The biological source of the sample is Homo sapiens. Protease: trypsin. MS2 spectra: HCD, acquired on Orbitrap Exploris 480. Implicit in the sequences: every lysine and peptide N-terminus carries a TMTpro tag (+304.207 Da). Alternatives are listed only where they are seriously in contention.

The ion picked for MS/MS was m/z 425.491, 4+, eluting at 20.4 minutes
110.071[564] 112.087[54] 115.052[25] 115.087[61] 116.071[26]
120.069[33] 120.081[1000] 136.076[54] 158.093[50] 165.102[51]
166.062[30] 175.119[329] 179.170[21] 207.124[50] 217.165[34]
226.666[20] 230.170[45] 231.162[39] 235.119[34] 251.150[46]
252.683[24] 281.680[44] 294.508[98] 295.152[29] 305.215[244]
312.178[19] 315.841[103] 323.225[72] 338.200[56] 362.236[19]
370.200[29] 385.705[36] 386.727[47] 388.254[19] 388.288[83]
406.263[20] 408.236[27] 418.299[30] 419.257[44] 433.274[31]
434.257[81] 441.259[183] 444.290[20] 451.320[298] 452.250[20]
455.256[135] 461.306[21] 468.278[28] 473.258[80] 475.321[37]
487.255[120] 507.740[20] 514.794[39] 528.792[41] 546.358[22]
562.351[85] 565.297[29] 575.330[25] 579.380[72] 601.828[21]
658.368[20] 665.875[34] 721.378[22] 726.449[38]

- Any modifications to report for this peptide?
  Yes, list oxidation on M3.

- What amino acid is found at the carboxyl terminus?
  Lysine, symbol K.

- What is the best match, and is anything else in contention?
  - RMM(ox)PHFQK, high, 85%
- RM(ox)MPHFQK, very low, 15%
Localization is not certain.

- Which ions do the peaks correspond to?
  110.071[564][Imm-H] 112.087[54][Imm-R-NH3] 115.052[25][?] 115.087[61][?] 116.071[26][?]
120.069[33][?] 120.081[1000][Imm-F] 136.076[54][?] 158.093[50][?] 165.102[51][?]
166.062[30][?] 175.119[329][?] 179.170[21][?] 207.124[50][int PH-CO] 217.165[34][?]
226.666[20][?] 230.170[45][?] 231.162[39][b1²⁺] 235.119[34][int PH] 251.150[46][?]
252.683[24][?] 281.680[44][y2-NH3²⁺] 294.508[98][?] 295.152[29][?] 305.215[244][cleaved tag]
312.178[19][?] 315.841[103][?] 323.225[72][?] 338.200[56][?] 362.236[19][?]
370.200[29][b3²⁺] 385.705[36][?] 386.727[47][?] 388.254[19][?] 388.288[83][?]
406.263[20][?] 408.236[27][?] 418.299[30][?] 419.257[44][?] 433.274[31][?]
434.257[81][?] 441.259[183][?] 444.290[20][?] 451.320[298][y1] 452.250[20][?]
455.256[135][?] 461.306[21][?] 468.278[28][?] 473.258[80][?] 475.321[37][?]
487.255[120][b5²⁺] 507.740[20][?] 514.794[39][?] 528.792[41][?] 546.358[22][?]
562.351[85][y2-NH3] 565.297[29][?] 575.330[25][b2-NH3] 579.380[72][y2] 601.828[21][?]
658.368[20][?] 665.875[34][?] 721.378[22][b3-H2O] 726.449[38][y3]

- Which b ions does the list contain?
  b1, b3 and b5.

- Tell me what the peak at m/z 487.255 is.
  Ion: b5²⁺. m/z: 487.255. Corresponds to the first 5 residues (RMMPH), charge 2+.